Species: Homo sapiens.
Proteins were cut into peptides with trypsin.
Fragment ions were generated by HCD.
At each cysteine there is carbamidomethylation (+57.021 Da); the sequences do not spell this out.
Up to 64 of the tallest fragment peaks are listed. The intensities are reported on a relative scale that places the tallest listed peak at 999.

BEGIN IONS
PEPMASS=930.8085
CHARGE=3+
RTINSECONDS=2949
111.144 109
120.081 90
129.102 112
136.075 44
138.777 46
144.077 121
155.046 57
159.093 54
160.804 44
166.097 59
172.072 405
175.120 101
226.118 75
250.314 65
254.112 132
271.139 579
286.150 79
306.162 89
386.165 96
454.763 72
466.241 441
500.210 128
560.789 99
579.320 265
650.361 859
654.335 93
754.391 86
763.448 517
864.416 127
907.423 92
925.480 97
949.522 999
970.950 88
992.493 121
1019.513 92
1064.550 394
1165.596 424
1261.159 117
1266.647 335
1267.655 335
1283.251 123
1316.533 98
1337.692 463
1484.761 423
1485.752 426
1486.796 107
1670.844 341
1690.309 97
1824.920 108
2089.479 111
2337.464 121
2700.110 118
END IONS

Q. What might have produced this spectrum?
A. NGVNDIKNHKWFATTDWIAIYQR
Match probability: 99%

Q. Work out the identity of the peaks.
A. 120.081: F immonium; 136.075: Y immonium; 144.077: a2; 155.046: b2-NH3; 159.093: W immonium; 172.072: b2; 175.120: y1; 254.112: b3-NH3; 271.139: b3; 286.150: y2-NH3; 386.165: GVND internal; 466.241: y3; 500.210: b5; 560.789: b10^2; 579.320: y4; 650.361: y5; 763.448: y6; 949.522: y7; 992.493: b9; 1064.550: y8; 1165.596: y9; 1266.647: y10; 1267.655: y10 isotope; 1337.692: y11; 1484.761: y12; 1485.752: y12 isotope; 1670.844: y13

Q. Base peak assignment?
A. The ion y7 accounts for m/z 949.522: the last 7 residues (WIAIYQR), charge 1+.

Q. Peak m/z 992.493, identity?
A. m/z 992.493 is due to b9, that is, the first 9 residues (NGVNDIKNH), charge 1+.

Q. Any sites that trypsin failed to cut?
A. 2 altogether: after K7 and K10.

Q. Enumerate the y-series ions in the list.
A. y1, y3, y4, y5, y6, y7, y8, y9, y10, y11, y12 and y13.